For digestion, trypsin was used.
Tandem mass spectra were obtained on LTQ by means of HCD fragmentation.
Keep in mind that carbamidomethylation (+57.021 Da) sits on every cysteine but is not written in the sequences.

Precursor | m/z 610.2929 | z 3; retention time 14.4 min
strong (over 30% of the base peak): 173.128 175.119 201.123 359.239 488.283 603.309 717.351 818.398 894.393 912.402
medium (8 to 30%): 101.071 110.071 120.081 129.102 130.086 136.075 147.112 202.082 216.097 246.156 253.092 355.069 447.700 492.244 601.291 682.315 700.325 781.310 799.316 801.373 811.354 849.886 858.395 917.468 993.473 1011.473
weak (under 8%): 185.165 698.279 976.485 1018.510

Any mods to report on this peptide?
No, none to report.

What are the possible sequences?
1. ISTQHDETVTNDEIAR (0.99)

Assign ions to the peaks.
y1 at 175.119, y2 at 246.156, y3 at 359.239, y4 at 488.283, y5 at 603.309, y6 at 717.351, y7 at 818.398, y8 at 917.468, y9 at 1018.510, y12++ at 700.325, y15++ at 858.395, b2 at 201.123, b6 at 682.315, b7 at 811.354, b8 at 912.402, b9 at 1011.473, y7-NH3 at 801.373, y15-NH3++ at 849.886, b8-H2O at 894.393, b8-H2O++ at 447.700, a2 at 173.128, int. TN at 216.097, int. HD at 253.092, Imm-Q at 101.071, Imm-H at 110.071

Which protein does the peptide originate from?
S-adenosylmethionine synthase 1 (SAM1, P23686), residues 193 to 208 (other genes whose proteins hold it: 4).

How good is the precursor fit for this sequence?
Expected m/z 610.2939; deviation -1.6 ppm.

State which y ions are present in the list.
y1, y2, y3, y4, y5, y6, y7, y8, y9, y12 and y15.

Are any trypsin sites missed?
No, none.